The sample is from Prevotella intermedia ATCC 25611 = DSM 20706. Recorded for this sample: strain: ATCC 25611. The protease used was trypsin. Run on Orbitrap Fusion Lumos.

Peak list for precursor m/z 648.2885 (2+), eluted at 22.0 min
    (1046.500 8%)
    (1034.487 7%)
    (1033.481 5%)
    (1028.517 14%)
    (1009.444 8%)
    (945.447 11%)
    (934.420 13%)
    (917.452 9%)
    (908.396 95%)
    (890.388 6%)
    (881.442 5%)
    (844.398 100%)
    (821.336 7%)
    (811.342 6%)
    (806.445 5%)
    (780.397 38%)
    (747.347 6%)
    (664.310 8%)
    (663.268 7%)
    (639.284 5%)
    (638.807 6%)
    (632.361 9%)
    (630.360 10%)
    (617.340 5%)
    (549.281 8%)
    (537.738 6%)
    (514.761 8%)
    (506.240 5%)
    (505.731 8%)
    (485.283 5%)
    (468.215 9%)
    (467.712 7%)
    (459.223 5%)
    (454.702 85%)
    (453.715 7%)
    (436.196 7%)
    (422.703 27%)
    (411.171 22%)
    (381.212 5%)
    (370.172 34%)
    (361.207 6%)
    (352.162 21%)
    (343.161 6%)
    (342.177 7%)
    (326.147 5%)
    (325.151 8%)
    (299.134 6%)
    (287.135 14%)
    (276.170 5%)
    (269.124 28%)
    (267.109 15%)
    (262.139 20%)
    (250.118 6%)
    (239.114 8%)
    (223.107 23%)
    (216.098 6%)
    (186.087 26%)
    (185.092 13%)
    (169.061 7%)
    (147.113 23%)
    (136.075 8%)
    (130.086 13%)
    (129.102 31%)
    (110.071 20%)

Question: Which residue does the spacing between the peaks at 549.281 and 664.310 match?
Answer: Observed difference: 115.029. Matching residue: aspartate (D). Residue mass: 115.027.

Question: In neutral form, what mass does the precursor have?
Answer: 1294.562 Da; that is (m/z − 1.00728) times 2.

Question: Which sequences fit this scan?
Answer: ANTTPM[Oxidation]DIM[Oxidation]NR
Conf.: 99%

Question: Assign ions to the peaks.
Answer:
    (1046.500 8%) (y9-CH4SO)
    (1034.487 7%) (?)
    (1033.481 5%) (?)
    (1028.517 14%) (?)
    (1009.444 8%) (y8)
    (945.447 11%) (y8-CH4SO)
    (934.420 13%) (?)
    (917.452 9%) (?)
    (908.396 95%) (y7)
    (890.388 6%) (y7-H2O)
    (881.442 5%) (?)
    (844.398 100%) (y7-CH4SO)
    (821.336 7%) (?)
    (811.342 6%) (y6)
    (806.445 5%) (?)
    (780.397 38%) (?)
    (747.347 6%) (y6-CH4SO)
    (664.310 8%) (y5)
    (663.268 7%) (?)
    (639.284 5%) (precursor-H2O^2)
    (638.807 6%) (?)
    (632.361 9%) (?)
    (630.360 10%) (?)
    (617.340 5%) (?)
    (549.281 8%) (y4)
    (537.738 6%) (?)
    (514.761 8%) (?)
    (506.240 5%) (?)
    (505.731 8%) (?)
    (485.283 5%) (y4-CH4SO)
    (468.215 9%) (?)
    (467.712 7%) (?)
    (459.223 5%) (?)
    (454.702 85%) (y7^2)
    (453.715 7%) (?)
    (436.196 7%) (y3)
    (422.703 27%) (y7-CH4SO^2)
    (411.171 22%) (?)
    (381.212 5%) (?)
    (370.172 34%) (b4-H2O)
    (361.207 6%) (?)
    (352.162 21%) (?)
    (343.161 6%) (?)
    (342.177 7%) (?)
    (326.147 5%) (?)
    (325.151 8%) (?)
    (299.134 6%) (?)
    (287.135 14%) (b3)
    (276.170 5%) (?)
    (269.124 28%) (b3-H2O)
    (267.109 15%) (?)
    (262.139 20%) (?)
    (250.118 6%) (?)
    (239.114 8%) (?)
    (223.107 23%) (?)
    (216.098 6%) (?)
    (186.087 26%) (b2)
    (185.092 13%) (?)
    (169.061 7%) (b2-NH3)
    (147.113 23%) (?)
    (136.075 8%) (?)
    (130.086 13%) (?)
    (129.102 31%) (?)
    (110.071 20%) (?)

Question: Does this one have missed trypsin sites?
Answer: Count: 0.

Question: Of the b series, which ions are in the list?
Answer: b2 and b3.

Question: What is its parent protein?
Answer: GLPGLI family protein (CUC04_09965, A0A2G9ID29), residues 238 to 248 (shared; other genes: 10).